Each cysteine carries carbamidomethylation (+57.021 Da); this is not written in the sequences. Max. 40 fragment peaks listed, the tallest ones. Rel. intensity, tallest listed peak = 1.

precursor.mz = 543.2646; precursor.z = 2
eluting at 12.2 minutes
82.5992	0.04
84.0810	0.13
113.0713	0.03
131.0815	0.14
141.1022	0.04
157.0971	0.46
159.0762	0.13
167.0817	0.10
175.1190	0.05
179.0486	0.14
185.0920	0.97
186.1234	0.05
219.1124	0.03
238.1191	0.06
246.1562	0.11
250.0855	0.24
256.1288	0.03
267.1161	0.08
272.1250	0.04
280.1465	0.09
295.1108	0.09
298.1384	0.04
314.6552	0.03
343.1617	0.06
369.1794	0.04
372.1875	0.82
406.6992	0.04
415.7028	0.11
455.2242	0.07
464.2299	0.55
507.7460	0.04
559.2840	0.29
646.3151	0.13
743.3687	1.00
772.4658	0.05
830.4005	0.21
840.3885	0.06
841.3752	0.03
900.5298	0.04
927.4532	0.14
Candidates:
1) ASPSPSPSEAR (prob. 99%)
PTMs: none | Molecular formula: C44H72N14O18 | Calculated mass: 1084.5149 Da | Error: -0.2 ppm | Bonds covered: 8 of 10 | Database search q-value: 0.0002 | Organism: Mus musculus | Residues the ladder does not order: P7-E9
Peak labels:
ion	m/z
y1	175.1190
y2	246.1562
y5	559.2840
y5 2+	280.1465
y6	646.3151
y7	743.3687
y7 2+	372.1875
y8	830.4005
y8 2+	415.7028
y9	927.4532
y9 2+	464.2299
y10 2+	507.7460
b2	159.0762
b3	256.1288
b4	343.1617
y6-H2O 2+	314.6552
y8-H2O 2+	406.6992
y9-H2O 2+	455.2242
b3-H2O	238.1191
a2	131.0815
SP-CO internal	157.0971
SP-H2O internal	167.0817
SP internal	185.0920
SPS internal	272.1250
SPSP internal	369.1794

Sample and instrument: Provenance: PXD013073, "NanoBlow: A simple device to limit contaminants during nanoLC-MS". Species of origin: Mus musculus. Sample details: material: brain tryptic digest; dose: 500 ng peptide injected. Proteins were proteolysed with trypsin. For these measurements the instrument was Q Exactive and fragmentation was done by HCD.